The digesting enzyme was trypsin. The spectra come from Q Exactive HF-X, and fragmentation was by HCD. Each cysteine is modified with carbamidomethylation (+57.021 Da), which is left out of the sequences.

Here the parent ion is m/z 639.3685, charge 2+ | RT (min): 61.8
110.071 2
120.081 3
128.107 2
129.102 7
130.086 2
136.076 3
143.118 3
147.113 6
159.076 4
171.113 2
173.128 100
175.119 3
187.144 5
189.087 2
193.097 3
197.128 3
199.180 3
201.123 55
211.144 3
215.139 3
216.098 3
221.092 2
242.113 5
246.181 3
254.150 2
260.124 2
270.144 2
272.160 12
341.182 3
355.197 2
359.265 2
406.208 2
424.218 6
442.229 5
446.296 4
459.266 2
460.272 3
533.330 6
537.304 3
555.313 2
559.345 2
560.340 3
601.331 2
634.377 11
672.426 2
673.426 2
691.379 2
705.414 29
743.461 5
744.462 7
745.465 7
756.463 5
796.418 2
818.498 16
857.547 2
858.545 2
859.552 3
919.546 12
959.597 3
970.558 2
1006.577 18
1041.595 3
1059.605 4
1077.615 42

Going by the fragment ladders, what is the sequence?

The precursor ion at m/z 639.3685 carries charge 2+, so its neutral mass is 1276.722 Da.

y ions, from the C-terminus, starting at water plus a proton (19.018):
y1 147.113: +128.095 = K
y2 246.181: +99.068 = V
y3 359.265: +113.084 = L/I
y4 446.296: +87.031 = S
y5 533.330: +87.034 = S
y6 634.377: +101.047 = T
y7 705.414: +71.037 = A
y8 818.498: +113.084 = L/I
y9 919.546: +101.048 = T
y10 1006.577: +87.031 = S
y11 1077.615: +71.038 = A
Subtract the last y ion from the whole peptide (MH+): 200.11 = possibly L/I + S, or T + V

b ions: N-terminus first, starting mass one proton (1.007):
b2 201.123: +200.116 = possibly L/I + S, or T + V
b3 272.160: +71.037 = A

Combined: [200.116 Da]ASTLATSSLVK. These steps give only the mass of each gap. L = Leu or Ile.

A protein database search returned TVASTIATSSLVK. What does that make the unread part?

The gap of 200.116 is TV, calculated 200.116.
The peptide's calculated mass is 1276.724 Da.

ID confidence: 99%
Assignments:
129.102 y1-H2O
130.086 y1-NH3
143.118 VA-CO internal
147.113 y1
159.076 AS internal
171.113 VA internal
173.128 a2
187.144 TI-CO internal
189.087 ST internal
197.128 TI-H2O internal
201.123 b2
215.139 TI internal
242.113 AST-H2O internal
246.181 y2
254.150 b3-H2O
260.124 AST internal
272.160 b3
341.182 b4-H2O
359.265 y3
442.229 b5-H2O
446.296 y4
460.272 y9^2+
533.330 y5
555.313 b6-H2O
634.377 y6
705.414 y7
818.498 y8
919.546 y9
1006.577 y10
1059.605 y11-H2O
1077.615 y11